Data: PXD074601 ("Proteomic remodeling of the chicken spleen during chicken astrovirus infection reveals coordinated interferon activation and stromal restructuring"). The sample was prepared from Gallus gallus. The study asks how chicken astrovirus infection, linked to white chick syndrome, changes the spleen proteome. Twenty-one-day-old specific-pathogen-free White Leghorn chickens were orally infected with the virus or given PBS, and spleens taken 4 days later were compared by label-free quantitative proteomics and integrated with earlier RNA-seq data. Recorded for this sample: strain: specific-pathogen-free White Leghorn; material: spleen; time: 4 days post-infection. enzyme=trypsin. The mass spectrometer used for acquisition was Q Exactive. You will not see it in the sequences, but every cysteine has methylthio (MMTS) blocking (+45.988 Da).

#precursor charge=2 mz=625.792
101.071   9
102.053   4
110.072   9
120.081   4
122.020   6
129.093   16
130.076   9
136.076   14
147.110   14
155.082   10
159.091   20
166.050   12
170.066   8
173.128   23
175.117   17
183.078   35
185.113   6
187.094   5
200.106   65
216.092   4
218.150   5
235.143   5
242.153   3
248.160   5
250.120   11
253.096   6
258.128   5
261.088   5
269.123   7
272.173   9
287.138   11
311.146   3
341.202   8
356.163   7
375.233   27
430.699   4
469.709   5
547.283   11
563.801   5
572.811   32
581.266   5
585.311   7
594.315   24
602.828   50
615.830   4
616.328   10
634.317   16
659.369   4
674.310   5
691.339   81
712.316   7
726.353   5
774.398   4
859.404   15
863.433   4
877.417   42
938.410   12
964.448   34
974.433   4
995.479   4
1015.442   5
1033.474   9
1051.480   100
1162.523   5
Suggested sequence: AQSSWGSGDSLR
Confidence in the match: 0.99
Other contenders: none
Modified residues: none
Elemental formula: C51H79N17O20
Calculated mass: 1249.5687 Da
Cleavages seen: 8 of 11
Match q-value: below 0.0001
Protein match: Lamin-A (LMNA, P13648)
Protein's organism: Gallus gallus
Order not shown by the fragments: A1-Q2, G8-D9, S10-L11
Explained peaks:
y1	175.12
y3	375.23
y5	547.28
y6	634.32
y7	691.34
y8	877.42
y9	964.45
y10	1051.48
b2	200.11
b3	287.14
y7-17	674.31
y8-18	859.40
y8-17(2+)	430.70
y10-18	1033.47
y11-17	1162.52
y11-18(2+)	581.27
b2-17	183.08
b3-18	269.12
b4-18	356.16
imm. Q	101.07
imm. W	159.09